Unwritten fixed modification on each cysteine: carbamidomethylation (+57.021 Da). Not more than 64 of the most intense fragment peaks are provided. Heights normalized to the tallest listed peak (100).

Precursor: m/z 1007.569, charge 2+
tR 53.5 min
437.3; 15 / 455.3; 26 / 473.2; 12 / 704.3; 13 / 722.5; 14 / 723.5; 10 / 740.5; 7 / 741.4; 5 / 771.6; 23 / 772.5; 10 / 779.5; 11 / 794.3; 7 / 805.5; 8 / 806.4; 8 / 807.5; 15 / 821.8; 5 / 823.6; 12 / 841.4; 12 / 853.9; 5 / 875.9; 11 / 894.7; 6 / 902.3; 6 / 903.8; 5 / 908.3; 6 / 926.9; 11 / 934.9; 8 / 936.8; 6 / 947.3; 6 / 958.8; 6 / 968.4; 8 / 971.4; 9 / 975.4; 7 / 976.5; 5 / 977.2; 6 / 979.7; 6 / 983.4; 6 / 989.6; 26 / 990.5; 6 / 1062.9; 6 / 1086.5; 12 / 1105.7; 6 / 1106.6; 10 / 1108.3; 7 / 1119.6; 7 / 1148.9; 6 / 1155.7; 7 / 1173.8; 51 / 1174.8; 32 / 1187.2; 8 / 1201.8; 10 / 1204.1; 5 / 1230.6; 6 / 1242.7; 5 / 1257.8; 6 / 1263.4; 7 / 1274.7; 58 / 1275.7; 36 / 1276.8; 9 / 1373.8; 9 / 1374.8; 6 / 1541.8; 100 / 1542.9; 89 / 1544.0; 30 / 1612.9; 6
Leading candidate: AAGTTAPAVTPAADALYVLLK
Estimated confidence: 0.99
Mods: none
Molecular formula: C92H152N22O28
Matched intensity: 54%
Bond coverage: 5 of 20
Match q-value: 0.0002
Order not shown by the fragments: A1-T5, P7-A8, P11-K21
Peaks accounted for: 1173.8 is y11; 1274.7 is y12; 1373.8 is y13; 1541.8 is y15; 771.6 is y15^2; 1612.9 is y16; 473.2 is b6; 740.5 is b9; 841.4 is b10; 1155.7 is y11-H2O; 722.5 is b9-H2O; 455.3 is y4-NH3 or b6-H2O; 1174.8 is y11 M+1; 1275.7 is y12 M+1; 1374.8 is y13 M+1; 1542.9 is y15 M+1

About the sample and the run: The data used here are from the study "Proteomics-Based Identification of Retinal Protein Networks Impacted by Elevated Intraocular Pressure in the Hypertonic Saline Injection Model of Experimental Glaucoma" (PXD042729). Material from Rattus norvegicus was analysed. Peptides were generated by digestion with trypsin. MS/MS acquired on LTQ Orbitrap Velos. Low-resolution MS/MS; allow 0.5 m/z on fragment masses.